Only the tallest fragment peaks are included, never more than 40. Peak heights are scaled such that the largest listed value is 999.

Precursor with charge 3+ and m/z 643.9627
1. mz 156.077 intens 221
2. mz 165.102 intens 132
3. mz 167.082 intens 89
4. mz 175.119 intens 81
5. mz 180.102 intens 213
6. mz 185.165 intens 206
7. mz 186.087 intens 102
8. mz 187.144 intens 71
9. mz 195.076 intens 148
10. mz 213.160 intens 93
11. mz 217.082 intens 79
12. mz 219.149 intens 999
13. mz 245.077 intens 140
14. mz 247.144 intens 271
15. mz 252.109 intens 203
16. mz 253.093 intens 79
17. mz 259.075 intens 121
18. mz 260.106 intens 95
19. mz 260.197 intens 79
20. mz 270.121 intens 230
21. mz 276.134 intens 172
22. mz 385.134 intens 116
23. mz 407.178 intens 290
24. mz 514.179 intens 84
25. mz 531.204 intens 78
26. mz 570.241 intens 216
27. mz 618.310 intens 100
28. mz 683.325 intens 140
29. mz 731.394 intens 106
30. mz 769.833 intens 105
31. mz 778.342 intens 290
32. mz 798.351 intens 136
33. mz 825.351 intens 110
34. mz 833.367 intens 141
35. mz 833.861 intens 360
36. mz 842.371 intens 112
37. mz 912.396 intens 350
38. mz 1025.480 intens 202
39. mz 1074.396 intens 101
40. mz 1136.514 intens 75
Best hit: VFQGTDEQLNDLYHNH (confidence 0.99)
Modifications: none | Molecular formula: C84H120N24O29 | Calculated mass: 1928.8653 Da | Precursor mass error: +0.5 ppm | Explained intensity: 71% | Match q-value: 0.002 | Specificity: one end was not made by the enzyme | Stretches of unproven order: V1-F2, G4-Q8
Assigned peaks:
y1: 156.077
int(QG): 186.087
int(TD): 217.082
a2: 219.149
int(DE): 245.077
b2: 247.144
y2-H2O: 252.109
y2-NH3: 253.093
y2: 270.121
int(FQ): 276.134
y3: 407.178
y4: 570.241
y5: 683.325
y13-NH3++: 769.833
y13++: 778.342
y6: 798.351
y14-H2O++: 833.367
y14-NH3++: 833.861
y14++: 842.371
y7: 912.396
y8: 1025.480
y9-NH3: 1136.514

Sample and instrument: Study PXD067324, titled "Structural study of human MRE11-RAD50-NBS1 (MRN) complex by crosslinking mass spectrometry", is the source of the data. The sample analysed here came from Homo sapiens. Cleavage enzyme: trypsin. Spectra from Orbitrap Exploris 480. Charge deconvolution was applied to those fragments whose charge was readable.